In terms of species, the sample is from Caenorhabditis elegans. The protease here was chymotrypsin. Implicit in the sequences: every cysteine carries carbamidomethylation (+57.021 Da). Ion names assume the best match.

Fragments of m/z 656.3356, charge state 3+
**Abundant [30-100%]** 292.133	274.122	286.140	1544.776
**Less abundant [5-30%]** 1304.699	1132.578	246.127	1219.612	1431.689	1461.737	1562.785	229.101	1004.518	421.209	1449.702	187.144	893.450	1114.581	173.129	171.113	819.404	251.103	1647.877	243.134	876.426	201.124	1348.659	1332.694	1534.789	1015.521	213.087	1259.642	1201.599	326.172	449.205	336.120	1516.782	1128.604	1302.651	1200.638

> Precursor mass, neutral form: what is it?
1965.985 Da [(m/z − 1.00728) × 3].

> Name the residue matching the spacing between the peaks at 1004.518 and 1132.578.
A gap of 128.060 fits glutamine (Q), residue mass 128.059.

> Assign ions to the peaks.
171.11 b2; 173.13 internal-SL-CO; 201.12 internal-SL; 243.13 internal-LE; 274.12 y2-H2O; 286.14 b3; 292.13 y2; 336.12 internal-GDY; 421.21 a4; 449.21 b4; 819.40 b7; 876.43 b8; 1004.52 b9; 1132.58 b10; 1201.60 b11-H2O; 1219.61 b11; 1304.70 y11; 1332.69 b12; 1461.74 b13; 1534.79 a14; 1544.78 b14-H2O; 1562.79 b14

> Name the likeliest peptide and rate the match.
LGDYVDRGKQSLETICL
Reliability: 99%